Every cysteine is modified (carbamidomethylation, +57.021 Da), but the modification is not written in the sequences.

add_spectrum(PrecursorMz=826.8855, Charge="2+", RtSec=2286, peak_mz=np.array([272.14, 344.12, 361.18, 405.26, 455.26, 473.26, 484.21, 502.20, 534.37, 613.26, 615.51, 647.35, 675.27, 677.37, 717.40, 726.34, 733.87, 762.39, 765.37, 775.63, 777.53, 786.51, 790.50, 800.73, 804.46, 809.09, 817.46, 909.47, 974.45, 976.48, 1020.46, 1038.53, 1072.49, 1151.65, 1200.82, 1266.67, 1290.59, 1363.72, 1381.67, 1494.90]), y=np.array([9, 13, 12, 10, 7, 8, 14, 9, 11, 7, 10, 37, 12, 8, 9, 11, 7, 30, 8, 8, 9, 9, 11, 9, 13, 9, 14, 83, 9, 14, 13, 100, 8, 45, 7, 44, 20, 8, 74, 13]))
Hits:
1. SALDDLEFDLETER (confidence 99%)
PTMs: none | Elemental formula: C70H109N17O29 | Calculated mass: 1651.7577 Da | Cleavages seen: 10 of 13 | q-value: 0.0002 | Measured neutral mass: 1651.756 Da
What each peak is: 272.14: b3, 405.26: y3, 455.26: y7(2+), 484.21: b5-18, 502.20: b5, 534.37: y4, 615.51: b6, 647.35: y5, 726.34: b7-18, 762.39: y6, 909.47: y7, 1020.46: y8-18, 1038.53: y8, 1151.65: y9, 1266.67: y10, 1363.72: y11-18, 1381.67: y11, 1494.90: y12

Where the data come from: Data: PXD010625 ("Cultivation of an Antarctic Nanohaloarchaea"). Experimental condition: run type: fraction series; organism: Candidatus Nanohaloarchaeum antarcticus with Halorubrum lacusprofundi (enrichment co-culture); material: cells (whole cell protein extract); extract: SDS-PAGE gel slice, in-gel trypsin digest; fraction: gel slice 95-175 kDa. Proteins were subjected to digestion with trypsin. Spectrometer: Orbitrap Fusion Lumos. The fragment scans are low resolution (about ±0.5 m/z).